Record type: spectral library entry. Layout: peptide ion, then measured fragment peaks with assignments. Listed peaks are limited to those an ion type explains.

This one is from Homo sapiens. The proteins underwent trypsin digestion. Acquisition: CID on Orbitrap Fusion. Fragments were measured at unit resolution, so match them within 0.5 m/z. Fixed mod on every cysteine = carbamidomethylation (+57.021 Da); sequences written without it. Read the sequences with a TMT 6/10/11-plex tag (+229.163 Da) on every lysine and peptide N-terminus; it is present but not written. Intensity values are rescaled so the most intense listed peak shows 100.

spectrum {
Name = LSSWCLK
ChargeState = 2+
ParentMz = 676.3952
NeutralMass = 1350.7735
- 315.31 = 16% = a1
- 343.31 = 29% = b1
- 376.34 = 38% = y1
- 430.33 = 21% = b2
- 489.46 = 27% = y2
- 499.39 = 8% = b3-H2O
- 517.37 = 22% = b3
- 632.28 = 8% = y3-NH3
- 649.62 = 54% = y3
- 667.60 = 48% = p-H2O++
- 685.41 = 7% = b4-H2O
- 703.33 = 13% = b4
- 835.39 = 40% = y4
- 863.39 = 30% = b5
- 922.46 = 33% = y5
- 976.31 = 18% = b6
- 977.32 = 5% = b6 iso1
- 1009.49 = 100% = y6
}
Posterior probability: 0.99